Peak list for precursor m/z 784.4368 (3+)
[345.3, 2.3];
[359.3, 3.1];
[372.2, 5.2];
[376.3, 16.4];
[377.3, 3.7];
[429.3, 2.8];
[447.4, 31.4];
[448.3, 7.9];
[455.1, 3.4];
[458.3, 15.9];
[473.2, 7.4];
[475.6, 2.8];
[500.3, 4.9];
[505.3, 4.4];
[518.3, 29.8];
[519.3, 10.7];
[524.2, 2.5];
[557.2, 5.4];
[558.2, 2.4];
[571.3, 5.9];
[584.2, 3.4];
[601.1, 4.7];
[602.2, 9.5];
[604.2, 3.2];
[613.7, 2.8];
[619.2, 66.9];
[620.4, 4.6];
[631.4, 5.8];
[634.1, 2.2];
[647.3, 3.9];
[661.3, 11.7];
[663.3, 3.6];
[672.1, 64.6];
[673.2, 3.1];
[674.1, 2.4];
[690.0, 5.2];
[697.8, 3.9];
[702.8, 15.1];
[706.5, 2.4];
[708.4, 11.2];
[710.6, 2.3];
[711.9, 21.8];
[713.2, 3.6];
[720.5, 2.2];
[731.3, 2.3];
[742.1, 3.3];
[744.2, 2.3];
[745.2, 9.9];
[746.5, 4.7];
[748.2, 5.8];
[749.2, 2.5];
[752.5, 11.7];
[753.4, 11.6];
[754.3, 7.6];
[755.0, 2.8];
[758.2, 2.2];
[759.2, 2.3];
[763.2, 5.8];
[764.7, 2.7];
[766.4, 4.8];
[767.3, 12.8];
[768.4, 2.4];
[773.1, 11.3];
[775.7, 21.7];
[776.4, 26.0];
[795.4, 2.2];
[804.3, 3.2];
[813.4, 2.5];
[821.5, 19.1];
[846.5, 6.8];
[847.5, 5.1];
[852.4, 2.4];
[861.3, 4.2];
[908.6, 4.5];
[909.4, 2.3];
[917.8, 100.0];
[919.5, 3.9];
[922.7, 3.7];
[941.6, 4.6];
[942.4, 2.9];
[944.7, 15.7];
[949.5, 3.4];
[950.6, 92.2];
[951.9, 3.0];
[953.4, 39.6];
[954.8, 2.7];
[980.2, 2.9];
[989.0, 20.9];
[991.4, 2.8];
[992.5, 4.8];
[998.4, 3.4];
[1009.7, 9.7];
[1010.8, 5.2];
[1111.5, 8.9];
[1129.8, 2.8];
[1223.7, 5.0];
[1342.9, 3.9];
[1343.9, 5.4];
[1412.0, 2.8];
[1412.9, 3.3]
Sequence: [TMT6plex]-EVVGQAQSTNVYTNLAAK[TMT6plex] (confidence 0.99)
Monoisotopic mass: 2350.2898 Da
Mass error: -0.5 ppm
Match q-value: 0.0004
Protein: C3H1-type domain-containing protein (PAPYR_9782, A0ABQ8UD84)
Location: 766-783
Measured neutral mass: 2350.289 Da
Annotation:
  376.3 y1
  377.3 y1 M+1
  447.4 y2
  448.3 y2 M+1
  458.3 b2
  518.3 y3
  519.3 y3 M+1
  631.4 y4
  672.1 b11++
  846.5 y6
  917.8 b15++
  941.6 b7
  942.4 b7 M+1
  953.4 b16++
  989.0 b17++
  1009.7 y7
  1010.8 y7 M+1
  1111.5 b9-H2O
  1129.8 b9

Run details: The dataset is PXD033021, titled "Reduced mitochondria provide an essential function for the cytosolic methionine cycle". Sample: Paratrimastix pyriformis. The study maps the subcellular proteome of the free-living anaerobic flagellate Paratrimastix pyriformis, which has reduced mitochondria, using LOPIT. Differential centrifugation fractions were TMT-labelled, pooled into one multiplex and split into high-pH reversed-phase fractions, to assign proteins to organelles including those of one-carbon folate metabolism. Recorded for this sample: material: cells; tmt channels: differential centrifugation subcellular fractions (LOPIT). Enzyme: trypsin. How were the spectra acquired? On Orbitrap Fusion, using CID. MS2 resolution: low (0.5 m/z tolerance).